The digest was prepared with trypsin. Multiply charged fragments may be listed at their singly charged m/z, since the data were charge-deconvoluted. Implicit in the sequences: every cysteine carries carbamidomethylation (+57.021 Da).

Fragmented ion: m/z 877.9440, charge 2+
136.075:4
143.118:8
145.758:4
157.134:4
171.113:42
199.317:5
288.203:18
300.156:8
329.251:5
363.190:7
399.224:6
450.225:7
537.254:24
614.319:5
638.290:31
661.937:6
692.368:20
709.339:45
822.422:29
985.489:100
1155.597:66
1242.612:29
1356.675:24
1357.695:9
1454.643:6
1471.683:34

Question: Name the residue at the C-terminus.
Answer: Lysine [K].

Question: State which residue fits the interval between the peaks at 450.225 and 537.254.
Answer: The residue mass of serine (S) is 87.032, which matches the gap of 87.029.

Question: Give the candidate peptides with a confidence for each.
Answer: VALDNSGIYLATSSTDK (99%)

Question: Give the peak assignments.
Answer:
363.19,y3+ +TDK
450.23,y4+ +S
537.25,y5+ +S
709.34,y7+ +AT
822.42,y8+ +L
985.49,y9+ +Y
1155.60,y11+ +GI
1242.61,y12+ +S
1356.68,y13+ +N
1471.68,y14+ +D
171.11,b2+ +VA
399.22,b4+ +LD
143.12,a2+
300.16,internal-ALD
136.08,Imm-Y